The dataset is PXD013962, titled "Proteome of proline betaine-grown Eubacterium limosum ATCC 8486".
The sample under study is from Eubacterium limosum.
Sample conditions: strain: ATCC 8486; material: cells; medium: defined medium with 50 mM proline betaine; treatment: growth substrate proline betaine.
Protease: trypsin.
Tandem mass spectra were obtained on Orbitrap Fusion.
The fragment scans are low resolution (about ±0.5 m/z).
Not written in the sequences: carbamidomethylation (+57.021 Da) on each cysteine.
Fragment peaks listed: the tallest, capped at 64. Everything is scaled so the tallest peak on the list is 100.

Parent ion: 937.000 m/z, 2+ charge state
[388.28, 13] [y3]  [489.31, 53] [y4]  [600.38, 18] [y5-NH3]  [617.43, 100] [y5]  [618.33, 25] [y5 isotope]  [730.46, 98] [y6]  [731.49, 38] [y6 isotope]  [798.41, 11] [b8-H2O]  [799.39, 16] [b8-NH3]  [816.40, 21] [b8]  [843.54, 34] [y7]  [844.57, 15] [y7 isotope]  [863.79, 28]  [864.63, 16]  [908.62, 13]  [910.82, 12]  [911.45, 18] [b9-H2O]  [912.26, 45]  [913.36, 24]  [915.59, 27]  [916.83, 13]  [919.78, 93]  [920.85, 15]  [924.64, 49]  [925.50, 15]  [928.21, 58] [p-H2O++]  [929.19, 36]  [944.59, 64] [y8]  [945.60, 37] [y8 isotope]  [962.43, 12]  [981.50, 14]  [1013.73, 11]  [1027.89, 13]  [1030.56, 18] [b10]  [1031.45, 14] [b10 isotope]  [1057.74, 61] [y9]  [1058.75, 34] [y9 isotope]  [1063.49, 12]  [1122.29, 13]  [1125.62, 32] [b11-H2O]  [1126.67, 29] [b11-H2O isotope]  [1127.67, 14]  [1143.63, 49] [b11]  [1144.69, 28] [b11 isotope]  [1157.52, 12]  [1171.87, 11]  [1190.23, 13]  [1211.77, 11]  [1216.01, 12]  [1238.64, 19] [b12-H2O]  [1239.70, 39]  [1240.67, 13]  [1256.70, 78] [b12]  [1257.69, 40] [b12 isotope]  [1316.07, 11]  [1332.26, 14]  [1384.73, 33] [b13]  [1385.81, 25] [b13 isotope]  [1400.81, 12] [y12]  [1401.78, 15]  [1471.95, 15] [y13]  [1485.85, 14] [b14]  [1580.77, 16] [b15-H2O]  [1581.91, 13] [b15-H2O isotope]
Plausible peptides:
1. DNATADDIITLIQTIQK, 99%
Calculated monoisotopic mass: 1871.9840 Da
Intensity explained: 65%
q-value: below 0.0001
Protein's organism: Eubacterium limosum